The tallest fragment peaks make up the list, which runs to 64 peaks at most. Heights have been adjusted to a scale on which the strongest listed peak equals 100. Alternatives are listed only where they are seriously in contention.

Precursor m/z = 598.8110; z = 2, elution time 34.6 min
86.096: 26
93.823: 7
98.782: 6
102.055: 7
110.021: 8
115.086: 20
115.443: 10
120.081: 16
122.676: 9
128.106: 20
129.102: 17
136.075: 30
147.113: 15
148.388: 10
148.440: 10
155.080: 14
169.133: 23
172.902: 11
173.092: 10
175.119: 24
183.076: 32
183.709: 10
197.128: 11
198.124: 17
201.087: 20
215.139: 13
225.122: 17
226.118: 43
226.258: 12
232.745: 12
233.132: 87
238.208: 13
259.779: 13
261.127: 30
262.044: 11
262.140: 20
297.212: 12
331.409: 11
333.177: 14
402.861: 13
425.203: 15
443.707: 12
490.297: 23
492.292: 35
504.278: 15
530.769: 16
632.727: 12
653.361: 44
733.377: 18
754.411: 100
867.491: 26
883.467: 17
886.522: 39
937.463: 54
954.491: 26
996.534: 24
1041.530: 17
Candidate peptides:
1) EAELTYTLTR	99%
Modifications: none | Theoretical neutral mass: 1195.6085 Da | Error: -0.9 ppm | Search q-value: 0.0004 | Measured neutral mass: 1195.607 Da
Marked peaks:
imm(L/I) 86.096
a1 102.055
imm(Y) 136.075
a2 173.092
y1 175.119
b2-H2O 183.076
b2 201.087
b4-H2O 425.203
y4 490.297
y5 653.361
y6 754.411
y7 867.491
y8 996.534

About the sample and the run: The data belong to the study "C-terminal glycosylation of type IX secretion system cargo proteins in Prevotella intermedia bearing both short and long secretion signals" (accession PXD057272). Sample species: Prevotella intermedia ATCC 25611 = DSM 20706. Experimental condition: strain: ATCC 25611; medium: brain-heart infusion and tryptic soy broth with hemin, vitamin K and cysteine; time: 24 h growth. The protein sample was treated with trypsin for digestion. Mass spectrometer: Orbitrap Fusion Lumos.